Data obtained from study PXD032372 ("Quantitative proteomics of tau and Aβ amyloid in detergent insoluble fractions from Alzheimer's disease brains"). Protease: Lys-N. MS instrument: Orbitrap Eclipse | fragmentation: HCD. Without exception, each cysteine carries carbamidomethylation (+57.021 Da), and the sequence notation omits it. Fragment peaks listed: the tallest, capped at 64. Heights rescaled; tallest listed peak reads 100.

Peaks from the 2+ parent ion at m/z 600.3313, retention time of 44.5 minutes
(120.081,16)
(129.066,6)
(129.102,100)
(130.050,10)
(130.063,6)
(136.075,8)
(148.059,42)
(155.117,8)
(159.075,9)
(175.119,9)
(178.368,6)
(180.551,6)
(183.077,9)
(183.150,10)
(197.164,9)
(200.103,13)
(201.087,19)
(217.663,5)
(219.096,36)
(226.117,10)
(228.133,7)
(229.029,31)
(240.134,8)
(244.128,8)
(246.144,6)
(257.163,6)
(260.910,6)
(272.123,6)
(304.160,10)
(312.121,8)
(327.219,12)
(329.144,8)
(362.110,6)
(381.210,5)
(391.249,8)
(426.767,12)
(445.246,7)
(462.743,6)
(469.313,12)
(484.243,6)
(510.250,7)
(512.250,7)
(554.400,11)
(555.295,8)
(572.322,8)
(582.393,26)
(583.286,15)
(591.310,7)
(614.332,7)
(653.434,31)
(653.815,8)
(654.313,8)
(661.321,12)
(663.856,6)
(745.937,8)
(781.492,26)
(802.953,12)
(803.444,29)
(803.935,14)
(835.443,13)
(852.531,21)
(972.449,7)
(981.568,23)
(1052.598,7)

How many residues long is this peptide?
Number of residues: 11.

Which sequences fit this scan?
KQVLLAQAEAE, probability 0.99

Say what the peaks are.
130.050: y1-H2O
148.059: y1
201.087: y2-H2O
219.096: y2
240.134: b2-NH3
257.163: b2
272.123: internal-AEA
327.219: b6(2+)
329.144: internal-QAE
391.249: b7(2+)
426.767: b8(2+)
469.313: b4
554.400: a5
582.393: b5
653.434: b6
781.492: b7
852.531: b8
981.568: b9
1052.598: b10

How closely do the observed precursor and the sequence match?
By calculation the m/z is 600.3352, which means an error of -6.4 ppm.

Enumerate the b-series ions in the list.
b2, b4, b5, b6, b7, b8, b9 and b10.